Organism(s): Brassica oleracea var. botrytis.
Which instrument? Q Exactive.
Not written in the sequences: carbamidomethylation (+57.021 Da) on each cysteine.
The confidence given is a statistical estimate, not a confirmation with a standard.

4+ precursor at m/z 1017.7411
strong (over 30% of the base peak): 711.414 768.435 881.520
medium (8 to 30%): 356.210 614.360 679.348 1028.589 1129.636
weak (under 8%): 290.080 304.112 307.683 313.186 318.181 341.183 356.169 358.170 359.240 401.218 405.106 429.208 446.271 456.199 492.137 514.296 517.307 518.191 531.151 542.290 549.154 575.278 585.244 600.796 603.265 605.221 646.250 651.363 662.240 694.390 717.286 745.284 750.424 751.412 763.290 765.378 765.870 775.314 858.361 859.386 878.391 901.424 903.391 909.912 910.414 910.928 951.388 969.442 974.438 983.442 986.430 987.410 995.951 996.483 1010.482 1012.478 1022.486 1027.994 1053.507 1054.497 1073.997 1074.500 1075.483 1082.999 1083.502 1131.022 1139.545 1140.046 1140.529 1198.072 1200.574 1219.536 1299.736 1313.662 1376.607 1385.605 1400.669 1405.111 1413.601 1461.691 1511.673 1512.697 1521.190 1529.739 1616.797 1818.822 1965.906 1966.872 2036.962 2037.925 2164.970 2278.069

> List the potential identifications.
TGAQAIHPGYGFLSESSDFAQLCEDSGLTFIGPPASAIR
Reliability: 99%

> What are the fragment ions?
290.08,internal CE
304.11,internal SES
307.68,y6++
313.19,internal QAI
318.18,internal GFL
356.21,y7++
358.17,b4+
359.24,y3+
401.22,a5+
405.11,internal CED
429.21,b5+
446.27,y4+
492.14,internal CEDS
514.30,a6+
517.31,y5+
518.19,internal LCED
542.29,b6+
600.80,b12++
614.36,y6+
651.36,a7+
679.35,b7+
694.39,y7-NH3+
711.41,y7+
750.42,y8-H2O+
751.41,y15++
765.38,b15++
765.87,b15++ iso1
768.44,y8+
881.52,y9+
909.91,b18++
910.41,b18++ iso1
910.93,b18++ iso2
974.44,b19-H2O++
983.44,b19++
996.48,b10+
1028.59,y10+
1053.51,b11+
1054.50,b11+ iso1
1074.00,b21-H2O++
1074.50,b21-NH3++
1083.00,b21++
1083.50,b21++ iso1
1129.64,y11+
1131.02,b22-NH3++
1139.55,b22++
1140.05,b22++ iso1
1140.53,b22++ iso2
1200.57,b12+
1219.54,b23++
1299.74,y13+
1313.66,b13+
1376.61,b26-NH3++
1400.67,b14+
1405.11,b27-NH3++
1413.60,b27++
1512.70,b15-NH3+
1529.74,b15+
1818.82,b18+
1965.91,b19+
2164.97,b21+
2278.07,b22+

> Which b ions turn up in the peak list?
b4, b5, b6, b7, b10, b11, b12, b13, b14, b15, b18, b19, b21, b22, b23 and b27.